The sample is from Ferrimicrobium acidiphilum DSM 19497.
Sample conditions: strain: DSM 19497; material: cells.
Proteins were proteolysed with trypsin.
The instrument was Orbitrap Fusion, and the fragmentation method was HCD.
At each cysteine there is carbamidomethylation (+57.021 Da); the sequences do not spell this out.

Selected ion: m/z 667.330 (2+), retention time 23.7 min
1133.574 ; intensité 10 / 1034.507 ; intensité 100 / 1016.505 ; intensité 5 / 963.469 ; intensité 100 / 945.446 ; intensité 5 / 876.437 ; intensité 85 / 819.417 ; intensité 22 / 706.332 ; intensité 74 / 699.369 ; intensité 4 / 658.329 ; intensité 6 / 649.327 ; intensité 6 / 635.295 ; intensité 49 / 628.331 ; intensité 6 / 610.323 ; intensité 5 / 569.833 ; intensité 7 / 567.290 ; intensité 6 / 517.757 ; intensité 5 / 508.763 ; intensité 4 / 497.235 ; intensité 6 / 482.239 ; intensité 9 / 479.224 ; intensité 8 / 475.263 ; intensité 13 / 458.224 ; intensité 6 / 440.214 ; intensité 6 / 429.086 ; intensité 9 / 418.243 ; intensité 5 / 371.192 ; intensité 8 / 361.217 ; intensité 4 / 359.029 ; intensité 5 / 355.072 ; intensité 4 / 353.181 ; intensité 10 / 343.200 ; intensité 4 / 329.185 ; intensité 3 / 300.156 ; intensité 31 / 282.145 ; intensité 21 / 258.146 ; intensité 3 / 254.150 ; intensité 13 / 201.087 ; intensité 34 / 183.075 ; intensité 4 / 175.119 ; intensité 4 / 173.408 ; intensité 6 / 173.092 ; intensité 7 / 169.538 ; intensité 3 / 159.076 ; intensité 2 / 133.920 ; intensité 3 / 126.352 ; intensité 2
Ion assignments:
y10+ 963.469
y11+ 1034.507
y9+ 876.437
y7+ 706.332
y6+ 635.295
b2+ 201.087
b3+ 300.156
y8+ 819.417
b3-H2O+ 282.145
y5+ 475.263
y12+ 1133.574
b4-H2O+ 353.181
y10++ 482.239
b4+ 371.192
a2+ 173.092
parent-H2O++ 658.329
b7+ 628.331
b5-H2O+ 440.214
y12++ 567.290
b5+ 458.224
b6-H2O+ 497.235
y4+ 418.243
y11++ 517.757
b7-H2O+ 610.323
y11-H2O+ 1016.505
y1+ 175.119
a4+ 343.200
y3+ 361.217
b8+ 699.369
b2-H2O+ 183.075
internal AVAS 329.185
internal VAS 258.146
internal AS 159.076
Putative IDs:
* EAVASGLACGGSVR, probability 99%
Explained intensity: 90%; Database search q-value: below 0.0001; From protein: XdhC Rossmann domain-containing protein (FEAC_01950, A0A0D8FY90); Neutral mass: 1332.645 Da